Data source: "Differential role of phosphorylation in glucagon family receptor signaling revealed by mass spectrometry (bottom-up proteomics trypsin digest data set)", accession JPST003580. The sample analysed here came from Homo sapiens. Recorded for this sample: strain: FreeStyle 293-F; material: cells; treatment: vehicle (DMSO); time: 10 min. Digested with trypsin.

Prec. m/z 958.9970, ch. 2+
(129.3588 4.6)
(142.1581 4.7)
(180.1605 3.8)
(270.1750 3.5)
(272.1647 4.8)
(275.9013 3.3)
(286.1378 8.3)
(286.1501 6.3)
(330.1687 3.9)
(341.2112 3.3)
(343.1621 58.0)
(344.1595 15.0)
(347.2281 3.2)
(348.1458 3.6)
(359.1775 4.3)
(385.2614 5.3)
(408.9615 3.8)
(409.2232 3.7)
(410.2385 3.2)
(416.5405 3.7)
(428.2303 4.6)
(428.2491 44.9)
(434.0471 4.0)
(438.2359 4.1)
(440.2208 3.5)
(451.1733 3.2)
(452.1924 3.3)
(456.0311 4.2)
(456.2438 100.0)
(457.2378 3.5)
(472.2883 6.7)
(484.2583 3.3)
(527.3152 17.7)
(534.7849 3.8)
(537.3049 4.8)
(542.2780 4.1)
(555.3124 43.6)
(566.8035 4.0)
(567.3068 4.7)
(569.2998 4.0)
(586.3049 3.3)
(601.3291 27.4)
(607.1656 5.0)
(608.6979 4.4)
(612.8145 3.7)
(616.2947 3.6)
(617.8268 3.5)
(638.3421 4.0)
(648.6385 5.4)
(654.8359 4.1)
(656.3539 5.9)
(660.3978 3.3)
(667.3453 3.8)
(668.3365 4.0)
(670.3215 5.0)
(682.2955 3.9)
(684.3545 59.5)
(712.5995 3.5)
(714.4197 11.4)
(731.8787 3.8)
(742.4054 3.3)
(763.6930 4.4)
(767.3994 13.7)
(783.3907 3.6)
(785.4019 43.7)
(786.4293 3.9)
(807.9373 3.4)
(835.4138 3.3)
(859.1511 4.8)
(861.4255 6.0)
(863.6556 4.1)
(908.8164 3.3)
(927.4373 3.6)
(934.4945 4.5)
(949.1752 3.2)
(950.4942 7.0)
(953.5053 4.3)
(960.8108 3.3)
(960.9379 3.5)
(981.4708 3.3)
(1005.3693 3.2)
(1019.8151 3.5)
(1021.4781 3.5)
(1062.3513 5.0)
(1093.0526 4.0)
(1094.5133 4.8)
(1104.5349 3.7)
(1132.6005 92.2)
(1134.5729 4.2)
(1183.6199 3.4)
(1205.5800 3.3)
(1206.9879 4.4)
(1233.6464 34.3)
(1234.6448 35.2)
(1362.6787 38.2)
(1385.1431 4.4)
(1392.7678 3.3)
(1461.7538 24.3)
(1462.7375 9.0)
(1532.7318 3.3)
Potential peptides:
  (cam)-LDGLVETPTGYIESLPR (fair)
Precursor neutral mass: 1915.979 Da
Annotated peaks:
m/z 286.1378: b2
m/z 343.1621: b3
m/z 385.2614: y3
m/z 428.2491: a4
m/z 438.2359: b4-H2O
m/z 456.2438: b4
m/z 472.2883: y4
m/z 527.3152: a5
m/z 537.3049: b5-H2O
m/z 555.3124: b5
m/z 566.8035: y10²⁺
m/z 567.3068: y10²⁺ 13C
m/z 601.3291: y5
m/z 684.3545: b6
m/z 714.4197: y6
m/z 767.3994: b7-H2O
m/z 785.4019: b7
m/z 934.4945: y8
m/z 950.4942: prec-NH3²⁺
m/z 1132.6005: y10
m/z 1233.6464: y11
m/z 1234.6448: y11 13C
m/z 1362.6787: y12
m/z 1461.7538: y13
m/z 1532.7318: b14